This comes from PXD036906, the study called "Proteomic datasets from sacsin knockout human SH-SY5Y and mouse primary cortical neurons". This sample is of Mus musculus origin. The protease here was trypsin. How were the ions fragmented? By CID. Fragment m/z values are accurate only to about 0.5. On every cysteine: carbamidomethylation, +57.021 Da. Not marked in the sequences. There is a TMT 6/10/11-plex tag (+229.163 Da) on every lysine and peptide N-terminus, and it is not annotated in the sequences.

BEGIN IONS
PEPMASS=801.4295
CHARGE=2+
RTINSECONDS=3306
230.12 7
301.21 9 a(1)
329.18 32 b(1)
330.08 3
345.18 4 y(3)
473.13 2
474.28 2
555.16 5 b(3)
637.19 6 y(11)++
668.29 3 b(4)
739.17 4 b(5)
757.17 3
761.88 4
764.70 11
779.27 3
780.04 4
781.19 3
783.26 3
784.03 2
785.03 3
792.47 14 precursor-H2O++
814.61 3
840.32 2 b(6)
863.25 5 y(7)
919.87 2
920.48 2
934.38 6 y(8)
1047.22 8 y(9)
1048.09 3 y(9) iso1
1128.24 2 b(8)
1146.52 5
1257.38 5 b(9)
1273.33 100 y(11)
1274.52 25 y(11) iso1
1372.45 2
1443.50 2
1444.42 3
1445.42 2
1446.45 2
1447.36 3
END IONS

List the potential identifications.
VPELATCQELGR
Est. probability: 99%

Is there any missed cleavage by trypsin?
No.

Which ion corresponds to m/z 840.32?
Peak m/z 840.32 -> b(6): the first 6 residues (VPELAT), charge 1+.

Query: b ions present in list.
b1, b3, b4, b5, b6, b8 and b9.

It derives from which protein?
Spectrin beta chain (Sptbn4, E9PX29), residues 1991 to 2002.